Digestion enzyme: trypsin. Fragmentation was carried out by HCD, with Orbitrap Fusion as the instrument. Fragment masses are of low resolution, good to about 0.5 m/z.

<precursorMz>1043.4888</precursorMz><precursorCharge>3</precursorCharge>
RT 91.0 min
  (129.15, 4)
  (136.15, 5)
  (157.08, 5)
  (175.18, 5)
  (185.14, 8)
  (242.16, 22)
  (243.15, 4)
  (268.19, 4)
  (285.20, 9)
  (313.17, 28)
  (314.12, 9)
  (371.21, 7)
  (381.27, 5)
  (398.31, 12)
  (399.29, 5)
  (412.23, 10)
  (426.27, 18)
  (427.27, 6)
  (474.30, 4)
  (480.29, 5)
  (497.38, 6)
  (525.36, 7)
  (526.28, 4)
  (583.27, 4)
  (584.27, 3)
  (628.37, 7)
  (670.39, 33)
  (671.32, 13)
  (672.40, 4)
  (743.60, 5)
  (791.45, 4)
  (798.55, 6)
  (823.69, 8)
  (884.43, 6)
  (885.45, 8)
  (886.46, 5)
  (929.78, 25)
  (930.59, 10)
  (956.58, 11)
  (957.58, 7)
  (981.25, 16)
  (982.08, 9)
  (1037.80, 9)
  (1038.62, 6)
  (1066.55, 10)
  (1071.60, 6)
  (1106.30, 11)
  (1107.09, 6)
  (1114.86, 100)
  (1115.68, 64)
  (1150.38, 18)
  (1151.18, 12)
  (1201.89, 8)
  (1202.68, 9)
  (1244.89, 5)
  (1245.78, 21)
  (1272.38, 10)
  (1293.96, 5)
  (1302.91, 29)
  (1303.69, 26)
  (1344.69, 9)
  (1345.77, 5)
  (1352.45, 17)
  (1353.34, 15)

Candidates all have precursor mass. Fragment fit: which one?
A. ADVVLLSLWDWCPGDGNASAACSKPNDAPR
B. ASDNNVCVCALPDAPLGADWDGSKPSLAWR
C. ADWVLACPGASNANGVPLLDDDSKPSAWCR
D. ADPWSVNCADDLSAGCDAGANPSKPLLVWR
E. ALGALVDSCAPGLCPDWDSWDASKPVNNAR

E. Tally of matched b and y ions: 5 for A, 2 for B, 5 for C, 1 for D and 25 for E.

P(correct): 0.99
Peak identities:
1114.86: y20++
670.39: y6
1302.91: y24++
313.17: b4
929.78: y16++
242.16: b3
426.27: b5
1150.38: y21++
1352.45: y25++
981.25: y17++
671.32: y6 iso1
398.31: a5
956.58: y9
285.20: a4
1344.69: y12
185.14: b2
1201.89: y22++
885.45: y8
957.58: y9 iso1
525.36: b6
1071.60: y10
497.38: a6
798.55: y7
427.27: b5 iso1
175.18: y1
886.46: y8 iso1
1345.77: y12 iso1
474.30: y4
526.28: b6 iso1